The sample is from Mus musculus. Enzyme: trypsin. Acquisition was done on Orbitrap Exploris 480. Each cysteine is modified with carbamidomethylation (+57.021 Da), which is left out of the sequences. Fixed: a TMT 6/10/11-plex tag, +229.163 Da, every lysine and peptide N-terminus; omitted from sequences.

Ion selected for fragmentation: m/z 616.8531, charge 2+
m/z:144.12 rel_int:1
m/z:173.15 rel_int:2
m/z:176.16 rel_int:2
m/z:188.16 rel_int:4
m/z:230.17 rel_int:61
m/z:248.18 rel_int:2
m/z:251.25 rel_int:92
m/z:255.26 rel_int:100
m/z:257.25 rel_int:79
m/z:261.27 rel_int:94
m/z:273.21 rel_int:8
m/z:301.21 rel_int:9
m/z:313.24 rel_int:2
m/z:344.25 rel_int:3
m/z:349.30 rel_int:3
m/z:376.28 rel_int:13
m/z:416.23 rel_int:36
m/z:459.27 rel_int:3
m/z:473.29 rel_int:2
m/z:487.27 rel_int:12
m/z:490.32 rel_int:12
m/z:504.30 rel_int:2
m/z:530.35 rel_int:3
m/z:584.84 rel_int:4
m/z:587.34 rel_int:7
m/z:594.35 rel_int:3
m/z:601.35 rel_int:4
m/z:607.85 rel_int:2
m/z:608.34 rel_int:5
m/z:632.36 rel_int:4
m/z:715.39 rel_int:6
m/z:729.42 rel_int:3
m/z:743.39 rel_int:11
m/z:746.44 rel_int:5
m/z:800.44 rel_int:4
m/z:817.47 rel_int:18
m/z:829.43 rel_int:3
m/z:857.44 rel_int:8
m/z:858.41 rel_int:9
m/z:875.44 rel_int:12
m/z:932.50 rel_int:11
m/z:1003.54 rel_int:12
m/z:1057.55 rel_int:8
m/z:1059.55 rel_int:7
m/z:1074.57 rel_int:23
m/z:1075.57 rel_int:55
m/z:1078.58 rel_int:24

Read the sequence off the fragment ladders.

The precursor appears at m/z 616.8531 with charge 2+; its neutral mass is 1231.692 Da.

y series, read from the C-terminus, starting from water plus a proton (19.018):
y1 376.28: +357.26 = K(+229.16)
y2 490.32: +114.04 = N
y4 746.44: +256.12 = a mass that would fit Q + Q
y5 817.47: +71.03 = A
y6 932.50: +115.03 = D
MH+ minus the last y ion: 300.20 = A with the terminal +229.16

b series, N-terminal residue first, counted from a proton (1.007):
b1 301.21: +300.20 = A with the terminal +229.16
b2 416.23: +115.02 = D
b3 487.27: +71.04 = A
b5 743.39: +256.12 = a mass that would fit Q + Q
b6 857.44: +114.05 = N
From: last b ion; to: whole peptide (MH+ - H2O); difference: 357.25 = K(+229.16)

Together the steps give ADA[256.12 Da]NK, with each open stretch written as its mass.

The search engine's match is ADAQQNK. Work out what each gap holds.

The gap of 256.12 is QQ, calculated 256.117.
Whole peptide: calculated 1231.693 Da, measured 1231.692.

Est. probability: 0.98
Explained peaks: 376.28 [y1], 490.32 [y2], 746.44 [y4], 817.47 [y5], 932.50 [y6], 301.21 [b1], 416.23 [b2], 487.27 [b3], 743.39 [b5], 857.44 [b6], 473.29 [y2-NH3], 601.35 [y3-NH3], 729.42 [y4-NH3], 800.44 [y5-NH3], 273.21 [a1], 459.27 [a3], 715.39 [a5], 607.85 [precursor-H2O 2+], 608.34 [precursor-NH3 2+], 230.17 [tag ion]